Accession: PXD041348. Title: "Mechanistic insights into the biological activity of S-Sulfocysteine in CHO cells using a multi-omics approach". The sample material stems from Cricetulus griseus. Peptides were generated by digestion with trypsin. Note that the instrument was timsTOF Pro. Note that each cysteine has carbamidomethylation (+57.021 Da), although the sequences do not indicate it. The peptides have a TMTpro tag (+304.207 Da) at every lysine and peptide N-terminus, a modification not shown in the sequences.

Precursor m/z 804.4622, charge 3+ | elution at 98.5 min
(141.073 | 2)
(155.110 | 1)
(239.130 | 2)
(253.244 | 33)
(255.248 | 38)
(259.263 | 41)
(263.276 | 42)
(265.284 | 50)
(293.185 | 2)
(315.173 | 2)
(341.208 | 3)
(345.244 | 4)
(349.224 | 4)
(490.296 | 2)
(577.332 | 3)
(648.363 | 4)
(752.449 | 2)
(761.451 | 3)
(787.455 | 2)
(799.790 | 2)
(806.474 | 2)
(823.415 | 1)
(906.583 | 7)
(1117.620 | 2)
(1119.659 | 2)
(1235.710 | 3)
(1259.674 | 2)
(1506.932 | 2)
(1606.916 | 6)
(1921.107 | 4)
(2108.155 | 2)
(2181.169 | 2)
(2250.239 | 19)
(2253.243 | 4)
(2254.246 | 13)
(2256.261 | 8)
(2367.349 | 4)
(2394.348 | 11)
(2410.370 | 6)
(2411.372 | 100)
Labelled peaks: 906.583: y5; 1235.710: y8 +TLD; 490.296: b2 +NA; 577.332: b3 +S; 648.363: b4 +A; 761.451: b5 +I; 1259.674: b10-H2O; 2411.372: p
Sequences that fit: {"NASAISLTNTLDTPTKR": "moderate"}